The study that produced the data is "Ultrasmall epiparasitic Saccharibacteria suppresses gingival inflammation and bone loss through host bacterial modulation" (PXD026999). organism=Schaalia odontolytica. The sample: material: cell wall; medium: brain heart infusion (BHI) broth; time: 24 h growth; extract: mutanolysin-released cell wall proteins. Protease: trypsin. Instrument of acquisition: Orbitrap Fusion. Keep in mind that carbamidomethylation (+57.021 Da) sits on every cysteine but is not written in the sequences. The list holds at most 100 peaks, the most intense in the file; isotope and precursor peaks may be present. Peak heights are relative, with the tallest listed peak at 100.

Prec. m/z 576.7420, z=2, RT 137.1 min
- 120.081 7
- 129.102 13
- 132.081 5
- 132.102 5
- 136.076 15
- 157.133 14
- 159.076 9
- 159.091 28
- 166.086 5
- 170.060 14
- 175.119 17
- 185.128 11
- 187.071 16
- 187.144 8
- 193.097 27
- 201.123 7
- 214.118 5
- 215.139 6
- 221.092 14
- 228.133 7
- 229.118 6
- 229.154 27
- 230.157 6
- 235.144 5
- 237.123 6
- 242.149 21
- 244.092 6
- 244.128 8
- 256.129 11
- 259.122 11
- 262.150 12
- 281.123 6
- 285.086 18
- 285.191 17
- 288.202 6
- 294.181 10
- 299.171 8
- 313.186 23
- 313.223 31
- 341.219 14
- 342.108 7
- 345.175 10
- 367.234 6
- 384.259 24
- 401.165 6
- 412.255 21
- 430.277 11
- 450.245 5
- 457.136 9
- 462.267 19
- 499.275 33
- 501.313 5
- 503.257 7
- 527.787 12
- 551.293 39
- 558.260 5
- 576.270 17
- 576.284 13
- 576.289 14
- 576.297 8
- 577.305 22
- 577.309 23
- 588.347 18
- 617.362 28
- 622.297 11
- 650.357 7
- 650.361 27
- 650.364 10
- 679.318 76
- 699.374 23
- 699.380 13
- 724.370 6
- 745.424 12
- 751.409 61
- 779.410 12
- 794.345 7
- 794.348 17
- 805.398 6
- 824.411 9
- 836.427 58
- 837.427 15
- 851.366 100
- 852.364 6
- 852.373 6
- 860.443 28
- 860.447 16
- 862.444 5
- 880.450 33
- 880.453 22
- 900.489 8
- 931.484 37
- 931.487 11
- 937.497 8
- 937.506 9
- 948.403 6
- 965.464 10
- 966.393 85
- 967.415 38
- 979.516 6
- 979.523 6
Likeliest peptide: WDGDGCSISR
Est. probability: 0.99
Precursor mass error: +2.5 ppm; Intensity explained: 22%; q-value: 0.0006; Order not fixed by the main ion series: S7-I8
Ions assigned:
y1 175.119
y2 262.150
y4 462.267
y5 622.297
y6 679.318
y7 794.345
y8 851.366
y9 966.393
immonium W 159.091
y8 iso1 852.364
y8 iso1 852.373